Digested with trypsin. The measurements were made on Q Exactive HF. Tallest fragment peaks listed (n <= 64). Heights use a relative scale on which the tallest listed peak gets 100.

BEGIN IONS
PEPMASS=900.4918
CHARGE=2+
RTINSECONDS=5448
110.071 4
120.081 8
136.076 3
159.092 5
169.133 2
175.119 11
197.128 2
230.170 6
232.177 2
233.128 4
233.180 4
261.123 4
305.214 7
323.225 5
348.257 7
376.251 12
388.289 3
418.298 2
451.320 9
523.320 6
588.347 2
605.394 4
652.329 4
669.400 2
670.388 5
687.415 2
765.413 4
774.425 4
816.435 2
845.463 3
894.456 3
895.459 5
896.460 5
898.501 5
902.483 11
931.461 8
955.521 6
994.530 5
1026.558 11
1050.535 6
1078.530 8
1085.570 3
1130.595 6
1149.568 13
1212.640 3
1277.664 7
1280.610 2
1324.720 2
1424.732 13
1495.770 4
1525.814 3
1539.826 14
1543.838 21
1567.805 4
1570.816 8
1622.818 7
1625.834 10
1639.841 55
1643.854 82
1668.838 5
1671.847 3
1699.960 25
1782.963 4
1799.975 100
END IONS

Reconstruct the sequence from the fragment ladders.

For precursor m/z 900.4918 and charge 2+: neutral mass 1798.969 Da.

y ladder from the C-terminus, baseline water + proton = 19.018:
y1 175.119: +156.101 = R
y? 588.347: +413.228 = a stretch of undetermined residues
y? 774.425: +186.078 = W
y? 845.463: +71.038 = A
y? 902.483: +57.020 = G
y? 1130.595: +228.112 = a gap consistent with D + L/I, or E + V, or M + P
y? 1277.664: +147.069 = F
y? 1424.732: +147.068 = F
From the last y ion up to MH+: 375.24 = A with the terminal +304.21

The b-ion series, read from the N-terminus, with a start of 1.007 (one proton):
b1 376.251: +375.244 = A with the terminal +304.21
b2 523.320: +147.069 = F
b3 670.388: +147.068 = F
b? 898.501: +228.113 = a gap consistent with D + L/I, or E + V, or M + P
b? 955.521: +57.020 = G
b? 1026.558: +71.037 = A
b? 1212.640: +186.082 = W

From these steps alone: [TMTpro]-AFF<gap 228.113>GAW<gap 413.228>R.

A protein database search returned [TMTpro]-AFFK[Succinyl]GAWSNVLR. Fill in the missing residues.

K[Succinyl] weighs 228.111, for the gap of 228.113.
SNVL weighs 413.227, for the gap of 413.228.
The peptide's calculated mass is 1798.969 Da.

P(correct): 0.90
Assignments: 120.08 [immonium F], 159.09 [immonium W], 175.12 [y1], 305.21 [intact tag], 348.26 [a1], 376.25 [b1], 523.32 [b2], 588.35 [y5], 670.39 [b3], 774.43 [y6], 845.46 [y7], 898.50 [b4], 902.48 [y8], 955.52 [b5], 1026.56 [b6], 1130.60 [y9], 1212.64 [b7], 1277.66 [y10], 1424.73 [y11], 1799.98 [precursor]